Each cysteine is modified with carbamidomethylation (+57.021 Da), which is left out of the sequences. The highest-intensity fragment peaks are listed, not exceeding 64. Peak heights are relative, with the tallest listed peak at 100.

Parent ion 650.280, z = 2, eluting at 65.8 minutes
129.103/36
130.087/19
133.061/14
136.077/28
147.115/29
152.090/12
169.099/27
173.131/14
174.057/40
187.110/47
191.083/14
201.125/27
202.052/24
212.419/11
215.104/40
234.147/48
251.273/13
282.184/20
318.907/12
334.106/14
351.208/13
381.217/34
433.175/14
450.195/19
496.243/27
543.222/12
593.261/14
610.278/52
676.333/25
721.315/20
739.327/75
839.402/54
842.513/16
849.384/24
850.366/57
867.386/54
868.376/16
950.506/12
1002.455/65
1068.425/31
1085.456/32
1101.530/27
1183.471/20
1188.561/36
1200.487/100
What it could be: {"VDW[Dioxidation]QENDFSK": "very likely, 90%"}
Modified residues: dioxidation on W3; Protein match: Acetyl-CoA carboxylase 1 (ACACA, Q13085); Location: 267-276; Species: Homo sapiens; Observed mass: 1298.545 Da
Annotated peaks: {"y1": 147.115, "y2": 234.147, "y3": 381.217, "y4": 496.243, "y5": 610.278, "y6": 739.327, "y7": 867.386, "y8": 1085.456, "y8^2+": 543.222, "y9": 1200.487, "b2": 215.104, "b3": 433.175, "y1-H2O": 129.103, "y1-NH3": 130.087, "y5-NH3": 593.261, "y6-H2O": 721.315, "y7-H2O": 849.384, "y7-NH3": 850.366, "y8-NH3": 1068.425, "y9-NH3": 1183.471, "a2": 187.110, "internal DW[Dioxidation]": 334.106}

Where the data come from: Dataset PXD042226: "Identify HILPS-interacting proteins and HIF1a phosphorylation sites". The sample analysed here came from Homo sapiens. The study investigates how the hypoxia-induced long non-coding RNA HILPS promotes cell survival under hypoxia. Proteins bound to biotinylated sense HILPS RNA were compared with an antisense RNA control by pull-down and mass spectrometry. In a separate experiment, in vitro kinase reactions of recombinant GST-HIF1a with active PLK1 (T210D) or kinase-dead PLK1 (K82R) were analysed to map HIF1a phosphorylation sites. The sample: material: RNA pull-down eluate; treatment: bait: biotinylated antisense HILPS RNA (control). Digestion protease: trypsin. Fragmentation by HCD; spectra measured on Q Exactive.